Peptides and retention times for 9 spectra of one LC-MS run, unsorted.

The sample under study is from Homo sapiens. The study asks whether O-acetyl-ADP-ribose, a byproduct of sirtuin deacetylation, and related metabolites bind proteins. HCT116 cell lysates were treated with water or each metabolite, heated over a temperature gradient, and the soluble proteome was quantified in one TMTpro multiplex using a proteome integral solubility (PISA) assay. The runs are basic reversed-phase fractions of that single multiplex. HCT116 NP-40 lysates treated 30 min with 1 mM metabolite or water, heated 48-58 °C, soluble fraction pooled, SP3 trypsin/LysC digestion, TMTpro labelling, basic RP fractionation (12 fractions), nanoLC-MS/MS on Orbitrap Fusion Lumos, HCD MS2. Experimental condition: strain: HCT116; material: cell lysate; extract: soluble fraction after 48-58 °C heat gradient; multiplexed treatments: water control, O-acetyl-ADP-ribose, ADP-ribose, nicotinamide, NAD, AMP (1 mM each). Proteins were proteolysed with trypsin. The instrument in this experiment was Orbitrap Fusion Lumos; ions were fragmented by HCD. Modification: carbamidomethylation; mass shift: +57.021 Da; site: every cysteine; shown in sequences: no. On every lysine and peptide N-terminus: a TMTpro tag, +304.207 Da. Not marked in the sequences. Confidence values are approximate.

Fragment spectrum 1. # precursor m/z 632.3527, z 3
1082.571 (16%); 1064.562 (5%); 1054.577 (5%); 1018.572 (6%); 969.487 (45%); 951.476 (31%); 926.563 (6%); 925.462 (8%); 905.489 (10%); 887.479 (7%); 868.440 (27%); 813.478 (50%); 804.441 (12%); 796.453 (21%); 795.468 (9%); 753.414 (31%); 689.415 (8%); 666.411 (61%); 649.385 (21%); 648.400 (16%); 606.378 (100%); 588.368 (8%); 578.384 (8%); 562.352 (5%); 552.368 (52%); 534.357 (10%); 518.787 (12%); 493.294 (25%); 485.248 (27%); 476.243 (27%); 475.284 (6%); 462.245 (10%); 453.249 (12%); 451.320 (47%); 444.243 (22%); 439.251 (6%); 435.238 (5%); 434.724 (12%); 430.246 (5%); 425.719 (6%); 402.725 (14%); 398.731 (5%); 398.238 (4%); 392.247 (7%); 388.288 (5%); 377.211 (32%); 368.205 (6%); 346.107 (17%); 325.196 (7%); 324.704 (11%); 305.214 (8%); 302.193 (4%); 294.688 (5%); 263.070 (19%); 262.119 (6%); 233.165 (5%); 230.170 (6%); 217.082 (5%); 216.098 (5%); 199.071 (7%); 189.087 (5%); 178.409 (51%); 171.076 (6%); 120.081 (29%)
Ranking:
* STLM[Oxidation]DTLFNTK | confident
Fragment assignments: 120.08 (F immonium), 189.09 (int DT-CO), 199.07 (int DT-H2O), 216.10 (int NT), 217.08 (int DT), 262.12 (int FN), 263.07 (int M[Oxidation]D), 305.21 (intact tag), 324.70 (y3-H2O^2+), 325.20 (y3-NH3^2+), 392.25 (b1), 398.24 (y4-H2O^2+), 398.73 (y4-NH3^2+), 451.32 (y1), 475.28 (b2-H2O), 493.29 (b2), 534.36 (y2-H2O), 552.37 (y2), 578.38 (a3), 588.37 (b3-H2O), 606.38 (b3), 648.40 (y3-H2O), 649.39 (y3-NH3), 666.41 (y3), 689.42 (b4-CH4SO), 753.41 (b4), 795.47 (y4-H2O), 796.45 (y4-NH3), 804.44 (b5-CH4SO), 813.48 (y4), 868.44 (b5), 905.49 (b6-CH4SO), 926.56 (y5), 951.48 (b6-H2O), 969.49 (b6), 1018.57 (b7-CH4SO), 1054.58 (a7), 1064.56 (b7-H2O), 1082.57 (b7)
Eluted at 52.2 min

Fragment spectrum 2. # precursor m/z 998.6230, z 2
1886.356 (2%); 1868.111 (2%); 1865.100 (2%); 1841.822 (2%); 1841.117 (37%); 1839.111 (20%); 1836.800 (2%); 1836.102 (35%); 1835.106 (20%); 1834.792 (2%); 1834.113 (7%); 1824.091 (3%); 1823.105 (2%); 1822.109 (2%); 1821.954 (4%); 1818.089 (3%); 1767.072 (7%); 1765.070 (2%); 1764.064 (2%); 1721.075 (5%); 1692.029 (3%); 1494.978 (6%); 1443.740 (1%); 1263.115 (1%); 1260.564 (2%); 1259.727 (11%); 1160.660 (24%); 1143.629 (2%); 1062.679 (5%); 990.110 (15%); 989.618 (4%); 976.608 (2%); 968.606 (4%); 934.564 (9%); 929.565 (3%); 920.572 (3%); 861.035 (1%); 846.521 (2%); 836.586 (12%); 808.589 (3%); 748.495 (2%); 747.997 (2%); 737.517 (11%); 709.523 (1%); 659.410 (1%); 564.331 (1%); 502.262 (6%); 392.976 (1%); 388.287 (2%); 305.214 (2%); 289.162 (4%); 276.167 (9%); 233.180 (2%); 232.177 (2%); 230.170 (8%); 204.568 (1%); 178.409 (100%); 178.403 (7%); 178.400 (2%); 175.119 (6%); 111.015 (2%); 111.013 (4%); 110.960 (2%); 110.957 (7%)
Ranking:
* KVPEKPETR | confident
Fragment assignments: 175.12 (y1), 276.17 (y2), 305.21 (intact tag), 502.26 (y4), 709.52 (a1), 737.52 (b1), 748.00 (b5^2+), 748.50 (b5^2+ 13C), 808.59 (a2), 836.59 (b2), 861.04 (b7^2+), 934.56 (y5), 989.62 (precursor-H2O^2+), 990.11 (precursor-NH3^2+), 1062.68 (b4), 1143.63 (y7-NH3), 1160.66 (y7), 1259.73 (y8), 1494.98 (b5), 1721.08 (b7), 1822.11 (b8), 1823.11 (b8 13C)
Eluted at 11.6 min

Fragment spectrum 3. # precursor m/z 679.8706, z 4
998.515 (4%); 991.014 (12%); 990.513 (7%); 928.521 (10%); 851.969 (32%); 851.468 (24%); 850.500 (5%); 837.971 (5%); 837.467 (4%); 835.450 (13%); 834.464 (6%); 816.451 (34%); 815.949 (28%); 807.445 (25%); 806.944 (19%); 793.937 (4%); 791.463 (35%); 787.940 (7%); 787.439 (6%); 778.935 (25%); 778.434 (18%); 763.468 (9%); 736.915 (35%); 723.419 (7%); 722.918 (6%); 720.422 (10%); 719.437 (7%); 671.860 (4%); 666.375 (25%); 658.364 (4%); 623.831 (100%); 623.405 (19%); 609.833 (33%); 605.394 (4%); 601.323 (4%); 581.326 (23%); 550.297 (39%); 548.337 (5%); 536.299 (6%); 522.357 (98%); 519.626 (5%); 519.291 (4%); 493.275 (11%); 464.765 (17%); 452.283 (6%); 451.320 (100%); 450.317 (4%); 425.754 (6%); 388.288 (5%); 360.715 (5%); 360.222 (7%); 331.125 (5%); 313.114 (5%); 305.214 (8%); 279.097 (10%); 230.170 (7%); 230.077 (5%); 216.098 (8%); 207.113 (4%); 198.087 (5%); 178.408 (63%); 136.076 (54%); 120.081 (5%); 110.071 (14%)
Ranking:
* FEPIHGNFLLTGAYDNTAK | confident
Fragment assignments: 110.07 (H immonium), 120.08 (F immonium), 136.08 (Y immonium), 198.09 (int NT-H2O), 216.10 (int NT), 230.08 (int DN), 279.10 (int YD), 305.21 (intact tag), 313.11 (int DNT-H2O), 331.13 (int DNT), 360.22 (y4-H2O^2+), 360.72 (y4-NH3^2+), 451.32 (y1), 452.28 (b1), 464.77 (b5^2+), 493.28 (b6^2+), 522.36 (y2), 550.30 (b7^2+), 581.33 (b2), 605.39 (y3-H2O), 623.41 (y3), 623.83 (b8^2+), 671.86 (b9-NH3^2+), 719.44 (y4-H2O), 720.42 (y4-NH3), 736.92 (b10^2+), 763.47 (a4), 778.43 (b11-H2O^2+), 778.94 (b11-H2O^2+ 13C), 787.44 (b11^2+), 787.94 (b11^2+ 13C), 791.46 (b4), 806.94 (b12-H2O^2+), 807.45 (b12-H2O^2+ 13C), 815.95 (b12^2+), 816.45 (b12^2+ 13C), 834.46 (y5-H2O), 835.45 (y5-NH3), 851.47 (b13^2+), 851.97 (b13^2+ 13C), 928.52 (b5), 990.51 (b15^2+), 991.01 (b15^2+ 13C), 998.52 (y6-NH3)
Eluted at 78.3 min

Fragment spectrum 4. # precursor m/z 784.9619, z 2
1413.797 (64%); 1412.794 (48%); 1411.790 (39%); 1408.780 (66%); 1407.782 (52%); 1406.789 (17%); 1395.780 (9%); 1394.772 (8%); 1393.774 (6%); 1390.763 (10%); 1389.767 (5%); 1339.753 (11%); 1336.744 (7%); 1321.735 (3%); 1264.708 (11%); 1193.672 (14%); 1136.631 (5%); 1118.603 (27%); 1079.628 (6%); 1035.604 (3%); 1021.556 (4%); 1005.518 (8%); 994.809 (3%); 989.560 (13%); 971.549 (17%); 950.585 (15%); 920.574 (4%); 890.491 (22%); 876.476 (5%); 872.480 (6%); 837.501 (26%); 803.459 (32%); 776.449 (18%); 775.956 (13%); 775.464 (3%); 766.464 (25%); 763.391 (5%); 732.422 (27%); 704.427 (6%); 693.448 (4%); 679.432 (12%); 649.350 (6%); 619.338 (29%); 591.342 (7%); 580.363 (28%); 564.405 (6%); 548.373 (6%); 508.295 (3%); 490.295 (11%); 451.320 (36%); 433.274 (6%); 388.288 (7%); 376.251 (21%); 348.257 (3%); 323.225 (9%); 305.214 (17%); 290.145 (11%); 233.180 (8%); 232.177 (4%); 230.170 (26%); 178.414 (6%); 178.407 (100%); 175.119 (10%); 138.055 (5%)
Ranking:
* ANELASVEK | confident
Fragment assignments: 305.21 (intact tag), 348.26 (a1), 376.25 (b1), 451.32 (y1), 490.30 (b2), 580.36 (y2), 591.34 (a3), 619.34 (b3), 679.43 (y3), 704.43 (a4), 732.42 (b4), 766.46 (y4), 775.46 (a5), 775.96 (precursor-H2O^2+), 776.45 (precursor-NH3^2+), 803.46 (b5), 837.50 (y5), 872.48 (b6-H2O), 890.49 (b6), 950.59 (y6), 971.55 (b7-H2O), 989.56 (b7), 1079.63 (y7), 1118.60 (b8), 1193.67 (y8)
Eluted at 25.8 min

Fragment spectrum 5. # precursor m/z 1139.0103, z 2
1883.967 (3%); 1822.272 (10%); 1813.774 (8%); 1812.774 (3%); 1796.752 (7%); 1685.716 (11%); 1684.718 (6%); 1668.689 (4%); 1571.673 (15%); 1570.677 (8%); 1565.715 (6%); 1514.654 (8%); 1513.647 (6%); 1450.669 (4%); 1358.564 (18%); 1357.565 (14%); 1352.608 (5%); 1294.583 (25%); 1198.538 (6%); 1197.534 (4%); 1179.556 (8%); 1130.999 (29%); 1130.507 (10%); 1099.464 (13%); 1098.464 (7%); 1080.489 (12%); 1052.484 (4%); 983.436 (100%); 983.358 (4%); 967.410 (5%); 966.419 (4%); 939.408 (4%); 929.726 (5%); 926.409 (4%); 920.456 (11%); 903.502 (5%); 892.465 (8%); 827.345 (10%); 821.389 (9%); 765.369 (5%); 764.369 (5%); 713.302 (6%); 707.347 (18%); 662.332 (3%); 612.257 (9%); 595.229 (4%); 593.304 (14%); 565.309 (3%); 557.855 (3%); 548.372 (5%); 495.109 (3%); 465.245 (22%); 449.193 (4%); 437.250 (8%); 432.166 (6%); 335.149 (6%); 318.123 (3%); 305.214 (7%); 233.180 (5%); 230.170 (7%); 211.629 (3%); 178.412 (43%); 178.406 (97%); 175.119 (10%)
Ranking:
* CQNGGVCVDGVNTYNCR | confident
Fragment assignments: 175.12 (y1), 305.21 (intact tag), 318.12 (y2-NH3), 335.15 (y2), 432.17 (y3-NH3), 437.25 (a1), 449.19 (y3), 465.25 (b1), 565.31 (a2), 593.30 (b2), 595.23 (y4-NH3), 612.26 (y4), 707.35 (b3), 713.30 (y5), 764.37 (b4), 821.39 (b5), 827.35 (y6), 892.47 (a6), 920.46 (b6), 926.41 (y7), 966.42 (y8-NH3), 983.44 (y8), 1080.49 (b7), 1098.46 (y9), 1130.51 (precursor-NH3^2+), 1179.56 (b8), 1197.53 (y10), 1198.54 (y10 13C), 1294.58 (b9), 1357.57 (y11), 1358.56 (y11 13C), 1450.67 (b11), 1513.65 (y13), 1514.65 (y13 13C), 1570.68 (y14), 1684.72 (y15), 1685.72 (y15 13C), 1812.77 (y16)
Eluted at 15.4 min

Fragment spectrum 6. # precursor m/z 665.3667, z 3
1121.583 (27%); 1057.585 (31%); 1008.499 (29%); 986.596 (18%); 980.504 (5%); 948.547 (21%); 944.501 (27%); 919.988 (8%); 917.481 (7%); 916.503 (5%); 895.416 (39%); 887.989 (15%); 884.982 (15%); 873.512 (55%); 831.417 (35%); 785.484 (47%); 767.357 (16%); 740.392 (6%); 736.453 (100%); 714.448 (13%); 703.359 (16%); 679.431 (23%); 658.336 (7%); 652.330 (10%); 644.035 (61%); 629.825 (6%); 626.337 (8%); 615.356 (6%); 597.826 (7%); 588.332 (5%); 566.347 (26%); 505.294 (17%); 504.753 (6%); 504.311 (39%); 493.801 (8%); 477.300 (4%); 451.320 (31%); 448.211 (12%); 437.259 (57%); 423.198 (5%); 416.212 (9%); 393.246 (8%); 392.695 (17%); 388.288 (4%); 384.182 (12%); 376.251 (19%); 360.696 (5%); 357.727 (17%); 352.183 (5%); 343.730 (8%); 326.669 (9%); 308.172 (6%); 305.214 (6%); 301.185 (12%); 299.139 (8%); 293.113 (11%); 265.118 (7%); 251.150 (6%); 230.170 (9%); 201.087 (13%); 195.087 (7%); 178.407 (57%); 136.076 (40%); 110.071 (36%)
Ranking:
* AEM[Oxidation]DQILHGLDK | confident
Fragment assignments: 110.07 (H immonium), 195.09 (int HG), 251.15 (int LH), 305.21 (intact tag), 308.17 (int LHG), 376.25 (b1), 423.20 (int HGLD), 437.26 (y5^2+), 451.32 (y1), 477.30 (a2), 493.80 (y6^2+), 505.29 (b2), 566.35 (y2), 588.33 (b3-CH4SO), 629.83 (b8^2+), 644.04 (precursor-CH4SO^3+), 652.33 (b3), 658.34 (b9^2+), 679.43 (y3), 703.36 (b4-CH4SO), 736.45 (y4), 767.36 (b4), 831.42 (b5-CH4SO), 873.51 (y5), 895.42 (b5), 944.50 (b6-CH4SO), 980.50 (a6), 986.60 (y6), 1008.50 (b6), 1057.59 (b7-CH4SO), 1121.58 (b7)
Eluted at 36.3 min

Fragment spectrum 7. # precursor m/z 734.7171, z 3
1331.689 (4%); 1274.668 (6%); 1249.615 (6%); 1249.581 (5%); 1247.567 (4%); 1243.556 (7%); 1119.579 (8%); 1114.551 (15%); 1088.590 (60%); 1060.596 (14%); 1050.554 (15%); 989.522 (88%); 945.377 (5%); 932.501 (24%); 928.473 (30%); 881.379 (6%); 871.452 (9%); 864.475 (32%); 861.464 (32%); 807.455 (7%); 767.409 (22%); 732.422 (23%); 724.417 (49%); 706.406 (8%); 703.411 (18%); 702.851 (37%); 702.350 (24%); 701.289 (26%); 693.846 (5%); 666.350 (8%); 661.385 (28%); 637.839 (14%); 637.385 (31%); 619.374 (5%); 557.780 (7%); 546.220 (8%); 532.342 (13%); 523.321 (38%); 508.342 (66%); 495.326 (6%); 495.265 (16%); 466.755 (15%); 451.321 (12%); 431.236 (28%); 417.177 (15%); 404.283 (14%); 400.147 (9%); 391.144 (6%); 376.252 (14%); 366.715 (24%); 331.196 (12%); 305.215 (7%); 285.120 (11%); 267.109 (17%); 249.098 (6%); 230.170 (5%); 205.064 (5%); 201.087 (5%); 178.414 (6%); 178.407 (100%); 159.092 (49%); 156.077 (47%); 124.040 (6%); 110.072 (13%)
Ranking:
* VQEAEAGVWGM[Oxidation]SEGK | confident
Fragment assignments: 159.09 (W immonium), 201.09 (int EA), 205.06 (int GM[Oxidation]), 305.22 (intact tag), 391.14 (int WGM[Oxidation]), 404.28 (b1), 451.32 (y1), 508.34 (y2), 532.34 (b2), 557.78 (y7^2+), 619.37 (y3-H2O), 637.39 (y3), 661.39 (b3), 706.41 (y4-H2O), 724.42 (y4), 732.42 (b4), 807.46 (y5-CH4SO), 861.46 (b5), 864.48 (y6-CH4SO), 871.45 (y5), 928.47 (y6), 932.50 (b6), 989.52 (b7), 1050.55 (y7-CH4SO), 1060.60 (a8), 1088.59 (b8), 1114.55 (y7), 1274.67 (b9), 1331.69 (b10)
Probable co-eluting peptide: AFPM[Oxidation]PGFDEH, 2+, precursor 734.35. Ions: 156.08 (y1), 285.12 (y2), 400.15 (y3), 523.32 (b2), 701.29 (y6), 767.41 (b4), 945.38 (y8)
Eluted at 34.3 min

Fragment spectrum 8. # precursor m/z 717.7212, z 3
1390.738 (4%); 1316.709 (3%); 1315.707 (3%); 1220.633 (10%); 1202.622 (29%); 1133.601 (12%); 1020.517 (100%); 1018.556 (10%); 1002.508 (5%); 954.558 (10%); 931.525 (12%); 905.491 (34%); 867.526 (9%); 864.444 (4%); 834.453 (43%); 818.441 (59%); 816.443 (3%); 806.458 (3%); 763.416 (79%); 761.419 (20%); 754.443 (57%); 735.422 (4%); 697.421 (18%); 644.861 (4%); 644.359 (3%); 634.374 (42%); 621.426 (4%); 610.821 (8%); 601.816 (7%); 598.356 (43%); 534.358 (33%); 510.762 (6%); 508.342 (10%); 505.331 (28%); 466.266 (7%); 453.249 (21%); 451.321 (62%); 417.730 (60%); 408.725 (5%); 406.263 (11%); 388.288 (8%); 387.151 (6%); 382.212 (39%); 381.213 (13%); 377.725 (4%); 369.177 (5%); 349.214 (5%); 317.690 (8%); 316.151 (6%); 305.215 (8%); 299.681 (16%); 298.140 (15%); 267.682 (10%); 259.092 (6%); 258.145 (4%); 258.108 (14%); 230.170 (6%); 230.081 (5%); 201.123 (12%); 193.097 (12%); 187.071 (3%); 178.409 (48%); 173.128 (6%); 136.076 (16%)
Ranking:
* TVEEAADLSLGYM[Oxidation]K | confident
Fragment assignments: 136.08 (Y immonium), 173.13 (int LS-CO), 187.07 (int AD), 201.12 (int LS), 258.11 (int AAD), 258.15 (int SLG), 259.09 (int EE), 267.68 (y2-CH4SO^2+), 298.14 (int DLS-H2O), 299.68 (y2^2+), 305.22 (intact tag), 316.15 (int DLS), 349.21 (y3-CH4SO^2+), 381.21 (y3^2+), 387.15 (int EAAD), 406.26 (b1), 451.32 (y1), 466.27 (y5^2+), 505.33 (b2), 534.36 (y2-CH4SO), 598.36 (y2), 634.37 (b3), 697.42 (y3-CH4SO), 735.42 (a4), 754.44 (y4-CH4SO), 761.42 (y3), 763.42 (b4), 806.46 (a5), 816.44 (b5-H2O), 818.44 (y4), 834.45 (b5), 864.44 (y13-H2O^2+), 867.53 (y5-CH4SO), 905.49 (b6), 931.53 (y5), 954.56 (y6-CH4SO), 1002.51 (b7-H2O), 1018.56 (y6), 1020.52 (b7), 1133.60 (b8), 1202.62 (b9-H2O), 1220.63 (b9), 1315.71 (b10-H2O), 1316.71 (b10-H2O 13C), 1390.74 (b11)
Eluted at 50.6 min

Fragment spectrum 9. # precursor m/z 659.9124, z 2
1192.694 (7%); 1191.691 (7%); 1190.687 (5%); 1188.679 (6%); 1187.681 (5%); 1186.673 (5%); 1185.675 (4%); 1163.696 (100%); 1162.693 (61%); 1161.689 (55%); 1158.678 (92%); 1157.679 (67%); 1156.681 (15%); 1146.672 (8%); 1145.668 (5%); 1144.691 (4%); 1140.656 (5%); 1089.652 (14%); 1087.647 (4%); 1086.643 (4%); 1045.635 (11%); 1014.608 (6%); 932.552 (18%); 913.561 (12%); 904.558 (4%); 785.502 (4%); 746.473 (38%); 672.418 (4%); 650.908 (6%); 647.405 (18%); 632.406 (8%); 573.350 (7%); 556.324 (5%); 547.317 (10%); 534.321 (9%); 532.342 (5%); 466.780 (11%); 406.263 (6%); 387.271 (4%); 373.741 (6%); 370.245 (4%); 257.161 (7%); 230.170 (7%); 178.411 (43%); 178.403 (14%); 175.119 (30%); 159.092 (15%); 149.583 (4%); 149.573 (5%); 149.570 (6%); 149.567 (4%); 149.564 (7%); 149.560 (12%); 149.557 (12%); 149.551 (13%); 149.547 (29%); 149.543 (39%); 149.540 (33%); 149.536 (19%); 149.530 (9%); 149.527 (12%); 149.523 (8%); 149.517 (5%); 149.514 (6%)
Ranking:
* TQLVWLVR | confident
Fragment assignments: 159.09 (W immonium), 175.12 (y1), 257.16 (y2-NH3), 370.25 (y3-NH3), 387.27 (y3), 406.26 (b1), 534.32 (b2), 556.32 (y4-NH3), 573.35 (y4), 647.41 (b3), 650.91 (precursor-H2O^2+), 672.42 (y5), 746.47 (b4), 785.50 (y6), 904.56 (a5), 913.56 (y7), 932.55 (b5), 1045.64 (b6)
Eluted at 65.9 min